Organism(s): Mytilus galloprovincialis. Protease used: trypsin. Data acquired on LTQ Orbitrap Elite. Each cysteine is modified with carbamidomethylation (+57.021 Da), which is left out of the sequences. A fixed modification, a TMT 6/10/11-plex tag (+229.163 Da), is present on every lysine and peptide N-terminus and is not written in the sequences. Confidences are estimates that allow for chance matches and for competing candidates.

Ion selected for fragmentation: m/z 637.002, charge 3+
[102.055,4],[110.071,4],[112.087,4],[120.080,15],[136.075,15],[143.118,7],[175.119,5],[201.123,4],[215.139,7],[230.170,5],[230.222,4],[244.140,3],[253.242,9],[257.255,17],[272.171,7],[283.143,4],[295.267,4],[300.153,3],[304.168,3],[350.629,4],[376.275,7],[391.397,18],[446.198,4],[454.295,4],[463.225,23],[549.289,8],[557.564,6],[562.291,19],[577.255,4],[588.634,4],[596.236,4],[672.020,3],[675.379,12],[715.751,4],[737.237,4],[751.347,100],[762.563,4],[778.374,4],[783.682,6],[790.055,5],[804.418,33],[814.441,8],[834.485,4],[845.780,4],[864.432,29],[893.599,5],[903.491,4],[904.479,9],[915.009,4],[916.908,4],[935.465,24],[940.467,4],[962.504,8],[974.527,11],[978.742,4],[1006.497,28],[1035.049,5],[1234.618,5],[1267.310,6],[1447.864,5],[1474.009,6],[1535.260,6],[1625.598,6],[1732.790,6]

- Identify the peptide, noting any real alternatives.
  MSTSDLAAVEIVGGSSR
ID confidence: 99%

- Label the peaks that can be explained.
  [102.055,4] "immonium E",[110.071,4] "?",[112.087,4] "immonium R-NH3",[120.080,15] "?",[136.075,15] "?",[143.118,7] "?",[175.119,5] "y1",[201.123,4] "?",[215.139,7] "?",[230.170,5] "whole tag",[230.222,4] "?",[244.140,3] "y2-H2O",[253.242,9] "?",[257.255,17] "?",[272.171,7] "?",[283.143,4] "?",[295.267,4] "?",[300.153,3] "int DLA",[304.168,3] "?",[350.629,4] "?",[376.275,7] "?",[391.397,18] "?",[446.198,4] "y5-NH3",[454.295,4] "?",[463.225,23] "y5",[549.289,8] "b3",[557.564,6] "?",[562.291,19] "y6",[577.255,4] "?",[588.634,4] "?",[596.236,4] "?",[672.020,3] "?",[675.379,12] "y7",[715.751,4] "?",[737.237,4] "?",[751.347,100] "b5",[762.563,4] "?",[778.374,4] "?",[783.682,6] "?",[790.055,5] "?",[804.418,33] "y8",[814.441,8] "?",[834.485,4] "?",[845.780,4] "?",[864.432,29] "b6",[893.599,5] "?",[903.491,4] "y9",[904.479,9] "?",[915.009,4] "?",[916.908,4] "?",[935.465,24] "b7",[940.467,4] "?",[962.504,8] "?",[974.527,11] "y10",[978.742,4] "?",[1006.497,28] "b8",[1035.049,5] "?",[1234.618,5] "b10",[1267.310,6] "?",[1447.864,5] "?",[1474.009,6] "?",[1535.260,6] "?",[1625.598,6] "?",[1732.790,6] "?"

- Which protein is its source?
  Heat shock 70kDa protein 4 (MGAL_10B001456, A0A8B6HQH7), residues 331 to 347 (shared; other genes: 1).